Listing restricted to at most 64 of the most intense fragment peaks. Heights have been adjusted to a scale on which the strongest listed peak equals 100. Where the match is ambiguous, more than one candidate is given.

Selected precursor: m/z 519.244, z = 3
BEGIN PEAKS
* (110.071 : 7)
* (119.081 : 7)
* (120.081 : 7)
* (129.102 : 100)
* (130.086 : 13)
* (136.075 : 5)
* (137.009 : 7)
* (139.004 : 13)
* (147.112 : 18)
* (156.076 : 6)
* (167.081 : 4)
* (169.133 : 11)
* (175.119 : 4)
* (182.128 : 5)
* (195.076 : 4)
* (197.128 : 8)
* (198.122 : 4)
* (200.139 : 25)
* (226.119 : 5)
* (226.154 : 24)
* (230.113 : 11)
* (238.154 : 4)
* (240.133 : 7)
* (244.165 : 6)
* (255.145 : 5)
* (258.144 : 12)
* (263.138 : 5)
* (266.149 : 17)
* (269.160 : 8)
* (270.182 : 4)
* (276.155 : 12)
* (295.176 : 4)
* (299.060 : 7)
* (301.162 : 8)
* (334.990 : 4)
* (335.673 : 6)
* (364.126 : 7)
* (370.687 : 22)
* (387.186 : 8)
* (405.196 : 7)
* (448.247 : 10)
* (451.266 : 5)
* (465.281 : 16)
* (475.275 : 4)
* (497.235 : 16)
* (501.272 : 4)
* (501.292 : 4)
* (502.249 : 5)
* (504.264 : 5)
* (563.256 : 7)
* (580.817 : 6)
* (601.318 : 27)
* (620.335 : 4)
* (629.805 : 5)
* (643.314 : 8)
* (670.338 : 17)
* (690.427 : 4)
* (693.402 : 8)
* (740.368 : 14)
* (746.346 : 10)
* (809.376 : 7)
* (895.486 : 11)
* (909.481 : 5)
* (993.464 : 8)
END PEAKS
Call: AKS(ph)PVPKS(ph)PVEEK
Assignment confidence: 0.99
Next best: none
Formula: C62H108N16O26P2 | Calculated monoisotopic mass: 1554.7096 Da | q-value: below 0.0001 | Observed mass: 1554.710 Da | Order taken from the database: A1-K2, S3-V5, P6-S8
Identified fragments:
BEGIN PEAKS
* (110.071 : 7) [?]
* (119.081 : 7) [?]
* (120.081 : 7) [?]
* (129.102 : 100) [y1-H2O]
* (130.086 : 13) [y1-NH3]
* (136.075 : 5) [?]
* (137.009 : 7) [?]
* (139.004 : 13) [?]
* (147.112 : 18) [y1]
* (156.076 : 6) [?]
* (167.081 : 4) [?]
* (169.133 : 11) [?]
* (175.119 : 4) [?]
* (182.128 : 5) [b2-H2O]
* (195.076 : 4) [?]
* (197.128 : 8) [?]
* (198.122 : 4) [?]
* (200.139 : 25) [b2]
* (226.119 : 5) [?]
* (226.154 : 24) [?]
* (230.113 : 11) [?]
* (238.154 : 4) [?]
* (240.133 : 7) [?]
* (244.165 : 6) [?]
* (255.145 : 5) [?]
* (258.144 : 12) [y2-H2O]
* (263.138 : 5) [?]
* (266.149 : 17) [?]
* (269.160 : 8) [b3-H3PO4]
* (270.182 : 4) [?]
* (276.155 : 12) [y2]
* (295.176 : 4) [?]
* (299.060 : 7) [?]
* (301.162 : 8) [y5²⁺]
* (334.990 : 4) [?]
* (335.673 : 6) [y6-H3PO4²⁺]
* (364.126 : 7) [internal S(ph)PV]
* (370.687 : 22) [?]
* (387.186 : 8) [y3-H2O]
* (405.196 : 7) [y3]
* (448.247 : 10) [y8-H3PO4²⁺]
* (451.266 : 5) [?]
* (465.281 : 16) [b5-H3PO4]
* (475.275 : 4) [?]
* (497.235 : 16) [y8²⁺]
* (501.272 : 4) [?]
* (501.292 : 4) [?]
* (502.249 : 5) [?]
* (504.264 : 5) [y4]
* (563.256 : 7) [b5]
* (580.817 : 6) [?]
* (601.318 : 27) [y5]
* (620.335 : 4) [?]
* (629.805 : 5) [y11-H3PO4²⁺]
* (643.314 : 8) [?]
* (670.338 : 17) [y6-H3PO4]
* (690.427 : 4) [b7-H3PO4]
* (693.402 : 8) [?]
* (740.368 : 14) [?]
* (746.346 : 10) [?]
* (809.376 : 7) [?]
* (895.486 : 11) [y8-H3PO4]
* (909.481 : 5) [?]
* (993.464 : 8) [y8]
END PEAKS

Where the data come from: The study's record names Macaca mulatta and Rattus norvegicus. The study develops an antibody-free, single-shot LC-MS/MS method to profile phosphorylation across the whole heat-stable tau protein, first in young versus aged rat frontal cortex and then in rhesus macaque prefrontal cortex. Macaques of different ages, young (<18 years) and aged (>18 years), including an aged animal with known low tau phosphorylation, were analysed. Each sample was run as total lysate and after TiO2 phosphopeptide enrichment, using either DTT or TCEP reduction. The proteins had been digested by trypsin. Note that the instrument was Q Exactive.